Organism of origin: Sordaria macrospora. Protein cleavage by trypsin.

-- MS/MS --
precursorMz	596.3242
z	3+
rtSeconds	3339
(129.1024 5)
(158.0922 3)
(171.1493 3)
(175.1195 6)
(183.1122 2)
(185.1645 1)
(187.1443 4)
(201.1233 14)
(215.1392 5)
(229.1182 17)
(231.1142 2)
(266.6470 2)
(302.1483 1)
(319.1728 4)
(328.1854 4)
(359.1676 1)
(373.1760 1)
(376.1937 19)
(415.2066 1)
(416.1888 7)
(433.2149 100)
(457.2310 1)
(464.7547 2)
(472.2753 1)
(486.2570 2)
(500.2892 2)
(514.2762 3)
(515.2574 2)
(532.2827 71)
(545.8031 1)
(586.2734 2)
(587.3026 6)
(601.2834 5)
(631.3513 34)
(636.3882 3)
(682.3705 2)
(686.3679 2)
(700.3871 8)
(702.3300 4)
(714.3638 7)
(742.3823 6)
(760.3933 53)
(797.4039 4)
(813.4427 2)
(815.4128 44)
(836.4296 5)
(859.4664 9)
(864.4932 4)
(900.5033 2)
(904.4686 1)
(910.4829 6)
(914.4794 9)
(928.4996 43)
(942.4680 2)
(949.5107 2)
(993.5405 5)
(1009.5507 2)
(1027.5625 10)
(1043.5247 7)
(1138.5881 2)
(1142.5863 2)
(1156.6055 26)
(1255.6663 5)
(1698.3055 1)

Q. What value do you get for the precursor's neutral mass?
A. From (m/z − 1.00728) × 3 we get 1785.951 Da.

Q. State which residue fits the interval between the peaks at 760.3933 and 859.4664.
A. Subtraction gives 99.0731, which matches the residue mass of valine (V) (99.0684).

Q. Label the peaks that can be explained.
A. y1 +R 175.1195, y3 +GS 319.1728, y4 +G 376.1937, y5 +G 433.2149, y6 +V 532.2827, y6²⁺ 266.6470, y7 +V 631.3513, y8 +E 760.3933, y9 +V 859.4664, b2 +LT 215.1392, b4 +KE 472.2753, b5 +D 587.3026, b6 +I 700.3871, b7 +D 815.4128, b8 +I 928.4996, b8²⁺ 464.7547, b9 +V 1027.5625, b10 +E 1156.6055, b11 +V 1255.6663, y1-NH3 158.0922, y3-NH3 302.1483, y4-NH3 359.1676, y5-H2O 415.2066, y5-NH3 416.1888, y6-H2O 514.2762, y6-NH3 515.2574, y8-H2O 742.3823, b6-H2O 682.3705, b7-H2O 797.4039, b8-H2O 910.4829, b9-H2O 1009.5507, b10-H2O 1138.5881, a2 187.1443, a8 900.5033, DI-CO internal 201.1233, DI internal 229.1182, DIV internal 328.1854, DIDI internal 457.2310, KEDI internal 486.2570

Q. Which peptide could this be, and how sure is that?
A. LTKEDIDIVEVVGGGSR (prob. 99%)

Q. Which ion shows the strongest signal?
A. The ion y5 gives the peak at m/z 433.2149; it corresponds to the last 5 residues (GGGSR), charge 1+.